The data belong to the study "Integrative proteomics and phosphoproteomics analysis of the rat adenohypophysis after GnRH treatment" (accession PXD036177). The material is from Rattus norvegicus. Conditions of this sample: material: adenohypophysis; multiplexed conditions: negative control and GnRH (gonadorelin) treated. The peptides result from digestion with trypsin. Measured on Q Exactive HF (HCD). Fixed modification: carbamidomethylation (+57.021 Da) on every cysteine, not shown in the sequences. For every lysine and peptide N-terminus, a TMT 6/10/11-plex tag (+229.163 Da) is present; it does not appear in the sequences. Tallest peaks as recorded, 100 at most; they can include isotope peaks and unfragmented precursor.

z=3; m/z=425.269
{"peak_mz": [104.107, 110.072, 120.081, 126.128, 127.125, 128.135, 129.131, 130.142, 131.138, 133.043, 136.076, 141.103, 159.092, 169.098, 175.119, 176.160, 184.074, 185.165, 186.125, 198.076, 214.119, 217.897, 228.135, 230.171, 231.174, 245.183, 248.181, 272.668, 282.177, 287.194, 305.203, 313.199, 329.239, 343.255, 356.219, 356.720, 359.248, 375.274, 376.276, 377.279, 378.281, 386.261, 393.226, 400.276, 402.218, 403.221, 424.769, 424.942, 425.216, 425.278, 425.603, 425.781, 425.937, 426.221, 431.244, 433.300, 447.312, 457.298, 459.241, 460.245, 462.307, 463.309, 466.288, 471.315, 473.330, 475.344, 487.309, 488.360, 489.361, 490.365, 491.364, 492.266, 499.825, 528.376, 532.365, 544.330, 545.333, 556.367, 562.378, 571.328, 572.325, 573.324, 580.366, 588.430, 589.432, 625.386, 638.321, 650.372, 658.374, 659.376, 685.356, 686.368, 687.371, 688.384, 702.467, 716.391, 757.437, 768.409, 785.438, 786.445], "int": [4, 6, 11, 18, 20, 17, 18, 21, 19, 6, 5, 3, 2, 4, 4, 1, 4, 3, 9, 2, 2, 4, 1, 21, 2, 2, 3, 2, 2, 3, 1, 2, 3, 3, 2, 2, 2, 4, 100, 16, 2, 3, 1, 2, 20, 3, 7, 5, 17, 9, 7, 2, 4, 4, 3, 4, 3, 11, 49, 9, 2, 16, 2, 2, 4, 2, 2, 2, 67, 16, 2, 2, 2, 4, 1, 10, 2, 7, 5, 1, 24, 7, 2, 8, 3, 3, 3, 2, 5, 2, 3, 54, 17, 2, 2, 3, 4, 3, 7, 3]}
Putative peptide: GN(+0.98)GINVLK [50%]; else GN(+0.98)GINVIK [50%]
Leucine and isoleucine cannot be told apart here.
Marked peaks, taking the likeliest candidate: 126.128 is reporter, 127.125 is reporter, 128.135 is reporter, 129.131 is reporter, 130.142 is reporter, 131.138 is reporter, 186.125 is internal NV-CO, 214.119 is internal NV, 228.135 is internal IN, 230.171 is tag ion, 231.174 is tag ion+i, 245.183 is y2(2+), 287.194 is b1, 359.248 is y1-NH3, 376.276 is y1, 377.279 is y1+i, 378.281 is y1+2i, 402.218 is b2, 403.221 is b2+i, 431.244 is a3, 459.241 is b3, 460.245 is b3+i, 489.361 is y2, 490.365 is y2+i, 491.364 is y2+2i, 544.330 is a4, 545.333 is a4+i, 572.325 is b4, 573.324 is b4+i, 588.430 is y3, 589.432 is y3+i, 658.374 is a5, 659.376 is a5+i, 686.368 is b5, 687.371 is b5+i, 702.467 is y4, 757.437 is a6, 768.409 is b6-NH3, 785.438 is b6, 786.445 is b6+i